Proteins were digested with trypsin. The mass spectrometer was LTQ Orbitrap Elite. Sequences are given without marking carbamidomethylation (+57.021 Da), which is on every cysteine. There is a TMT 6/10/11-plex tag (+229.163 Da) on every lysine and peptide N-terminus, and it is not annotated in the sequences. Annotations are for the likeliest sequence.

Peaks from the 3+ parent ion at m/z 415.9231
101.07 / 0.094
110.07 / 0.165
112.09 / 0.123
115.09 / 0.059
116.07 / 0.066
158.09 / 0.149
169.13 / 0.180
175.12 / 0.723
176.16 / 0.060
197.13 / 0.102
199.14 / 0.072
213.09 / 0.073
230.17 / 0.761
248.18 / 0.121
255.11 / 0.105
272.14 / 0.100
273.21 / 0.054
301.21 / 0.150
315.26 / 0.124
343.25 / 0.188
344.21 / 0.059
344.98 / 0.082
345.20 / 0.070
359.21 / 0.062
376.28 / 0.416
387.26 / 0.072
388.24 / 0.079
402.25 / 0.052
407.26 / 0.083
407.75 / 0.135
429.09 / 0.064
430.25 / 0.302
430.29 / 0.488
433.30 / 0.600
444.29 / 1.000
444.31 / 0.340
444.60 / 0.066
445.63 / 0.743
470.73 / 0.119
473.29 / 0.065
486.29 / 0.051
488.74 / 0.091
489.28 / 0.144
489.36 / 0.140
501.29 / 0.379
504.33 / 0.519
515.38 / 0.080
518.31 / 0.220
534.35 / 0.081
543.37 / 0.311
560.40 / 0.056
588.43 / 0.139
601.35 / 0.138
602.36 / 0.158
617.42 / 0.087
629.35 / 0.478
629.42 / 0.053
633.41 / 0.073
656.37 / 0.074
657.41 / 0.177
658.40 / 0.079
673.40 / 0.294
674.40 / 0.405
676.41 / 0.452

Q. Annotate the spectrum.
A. 101.07 is imm(Q), 230.17 is intact tag, 273.21 is a1+, 301.21 is b1+, 376.28 is y1+, 402.25 is a2+, 430.25 is b2+, 433.30 is y2+, 473.29 is a3+, 501.29 is b3+, 504.33 is y3+, 601.35 is a4+, 617.42 is y4+, 629.35 is b4+

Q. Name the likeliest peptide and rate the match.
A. AEAQIAGK
P(correct): 0.99

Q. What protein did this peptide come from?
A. Aspartate aminotransferase, mitochondrial (Got2, P00507), residues 83 to 90 (shared; other genes: 1).

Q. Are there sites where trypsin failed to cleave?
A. It has none.

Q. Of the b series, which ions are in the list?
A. b1, b2, b3 and b4.